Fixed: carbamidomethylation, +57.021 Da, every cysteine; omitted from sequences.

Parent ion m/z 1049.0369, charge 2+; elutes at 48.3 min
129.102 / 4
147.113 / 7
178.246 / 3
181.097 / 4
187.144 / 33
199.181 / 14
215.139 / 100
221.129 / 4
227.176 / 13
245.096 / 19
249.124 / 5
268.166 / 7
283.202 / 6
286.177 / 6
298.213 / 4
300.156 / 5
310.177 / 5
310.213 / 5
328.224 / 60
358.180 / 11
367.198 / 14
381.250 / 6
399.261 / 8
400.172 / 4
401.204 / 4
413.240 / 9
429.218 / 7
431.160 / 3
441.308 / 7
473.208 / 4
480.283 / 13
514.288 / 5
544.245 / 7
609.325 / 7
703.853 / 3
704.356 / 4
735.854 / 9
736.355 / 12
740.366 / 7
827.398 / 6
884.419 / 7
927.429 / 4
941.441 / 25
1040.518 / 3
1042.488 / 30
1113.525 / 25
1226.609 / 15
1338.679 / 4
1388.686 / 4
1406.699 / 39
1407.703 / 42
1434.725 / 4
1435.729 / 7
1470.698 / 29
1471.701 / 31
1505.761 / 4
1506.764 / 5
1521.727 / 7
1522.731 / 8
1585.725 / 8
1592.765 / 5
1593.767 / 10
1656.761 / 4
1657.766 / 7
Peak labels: [(215.139, "b2"), (328.224, "b3"), (1407.703, "y14-CH4SO isotope"), (1406.699, "y14-CH4SO"), (187.144, "a2"), (1471.701, "y14 isotope"), (1042.488, "y10"), (1470.698, "y14"), (941.441, "y9"), (1113.525, "y11"), (245.096, "int(PM(+15.99))"), (1226.609, "y12"), (367.198, "y3"), (199.181, "int(LI-CO)"), (227.176, "int(LI)"), (480.283, "y4"), (736.355, "y14^2 isotope"), (358.180, "int(PM(+15.99)L)"), (1593.767, "y16-CH4SO isotope"), (735.854, "y14^2"), (413.240, "int(IIAD)"), (1522.731, "y15-CH4SO isotope"), (1585.725, "y15"), (884.419, "y8"), (1657.766, "y16 isotope"), (147.113, "y1"), (441.308, "b4"), (740.366, "y6"), (1521.727, "y15-CH4SO"), (609.325, "y5"), (268.166, "int(LAT-H2O)"), (429.218, "int(PM(+15.99)LA)"), (827.398, "y7"), (286.177, "int(LAT)"), (1592.765, "y16-CH4SO"), (310.213, "b3-H2O"), (300.156, "int(IAD)"), (310.177, "y2"), (1656.761, "y16"), (704.356, "y14-CH4SO^2 isotope"), (473.208, "int(DPM(+15.99)L)"), (298.213, "int(IIA)"), (129.102, "y1-H2O"), (703.853, "y14-CH4SO^2"), (1040.518, "parent-NH3^2"), (431.160, "int(ADPM(+15.99))")]
Possible sequences: {"TLIIADPM(+15.99)LATGGSMELGYK": 0.99}
Cleavages seen: 17 of 19; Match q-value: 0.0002; Neutral mass: 2096.059 Da

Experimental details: The sample material stems from Prevotella intermedia ATCC 25611 = DSM 20706. Sample details: strain: ATCC 25611. enzyme=trypsin. The instrument was Orbitrap Fusion Lumos, and the fragmentation method was HCD.